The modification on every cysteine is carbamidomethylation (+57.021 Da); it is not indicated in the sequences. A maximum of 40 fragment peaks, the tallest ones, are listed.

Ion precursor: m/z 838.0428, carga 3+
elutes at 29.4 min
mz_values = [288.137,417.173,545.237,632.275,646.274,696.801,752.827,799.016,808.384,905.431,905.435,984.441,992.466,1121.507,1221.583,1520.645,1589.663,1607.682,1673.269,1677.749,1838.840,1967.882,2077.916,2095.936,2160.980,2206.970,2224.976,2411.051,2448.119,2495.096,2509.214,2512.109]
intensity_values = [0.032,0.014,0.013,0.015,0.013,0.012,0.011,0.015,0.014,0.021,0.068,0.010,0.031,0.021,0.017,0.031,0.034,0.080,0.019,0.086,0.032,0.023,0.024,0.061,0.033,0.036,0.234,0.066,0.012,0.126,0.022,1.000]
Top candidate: TWEQEM(ox)YHGLTQSPGNDFIDK, probability 0.99
Modifications: oxidation on M6; Chemical formula: C110H158N28O38S; Error: +2.1 ppm; Intensity explained: 84%; Order not shown by the fragments: M6-L10, G15-K21
Assignments: 2512.109 p | 2224.976 y19 | 1607.682 b13 | 905.435 y8 | 2411.051 y20 | 2095.936 y18 | 2206.970 y19-H2O | 1589.663 b13-H2O | 2160.980 y19-CH4SO | 1838.840 y16 | 288.137 b2 | 1520.645 b12 | 992.466 y9 | 2077.916 y18-H2O | 1967.882 y17 | 1221.583 y11 | 808.384 y7 | 417.173 b3 | 545.237 b4 | 646.274 b10 2+ | 696.801 b11 2+ | 984.441 y17 2+

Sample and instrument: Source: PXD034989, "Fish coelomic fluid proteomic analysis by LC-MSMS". Sample details: organism: Oncorhynchus mykiss. Protease: trypsin. Measured on timsTOF Pro.